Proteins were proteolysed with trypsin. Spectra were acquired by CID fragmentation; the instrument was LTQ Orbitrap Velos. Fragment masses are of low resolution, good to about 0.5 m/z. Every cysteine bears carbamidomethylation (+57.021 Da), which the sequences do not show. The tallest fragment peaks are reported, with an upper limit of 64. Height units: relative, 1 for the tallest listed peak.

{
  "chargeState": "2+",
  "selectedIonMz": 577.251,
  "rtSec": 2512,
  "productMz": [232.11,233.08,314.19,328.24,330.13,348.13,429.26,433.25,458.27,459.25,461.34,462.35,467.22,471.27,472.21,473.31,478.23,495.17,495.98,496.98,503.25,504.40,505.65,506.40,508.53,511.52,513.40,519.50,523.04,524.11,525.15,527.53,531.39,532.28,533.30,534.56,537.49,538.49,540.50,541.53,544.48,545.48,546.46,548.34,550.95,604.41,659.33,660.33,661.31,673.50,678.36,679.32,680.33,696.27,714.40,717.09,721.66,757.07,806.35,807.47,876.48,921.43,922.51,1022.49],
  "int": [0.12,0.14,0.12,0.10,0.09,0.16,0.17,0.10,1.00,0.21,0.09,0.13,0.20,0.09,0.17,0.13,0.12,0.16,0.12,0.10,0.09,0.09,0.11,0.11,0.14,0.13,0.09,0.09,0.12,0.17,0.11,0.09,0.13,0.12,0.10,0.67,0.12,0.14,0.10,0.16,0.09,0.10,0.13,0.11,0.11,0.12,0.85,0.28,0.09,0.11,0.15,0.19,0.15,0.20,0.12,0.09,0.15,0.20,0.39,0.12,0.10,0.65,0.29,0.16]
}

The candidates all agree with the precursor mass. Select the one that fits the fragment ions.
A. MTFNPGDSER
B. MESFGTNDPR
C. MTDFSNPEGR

The answer is C.

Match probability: 99%
Peak annotations:
* 232.11 = y2
* 233.08 = b2
* 330.13 = b3-H2O
* 348.13 = b3
* 458.27 = y4
* 459.25 = y4 13C
* 461.34 = y8++
* 467.22 = a4
* 495.17 = b4
* 659.33 = y6
* 660.33 = y6 13C
* 678.36 = b6-H2O
* 696.27 = b6
* 806.35 = y7
* 807.47 = y7 13C
* 921.43 = y8
* 922.51 = y8 13C
* 1022.49 = y9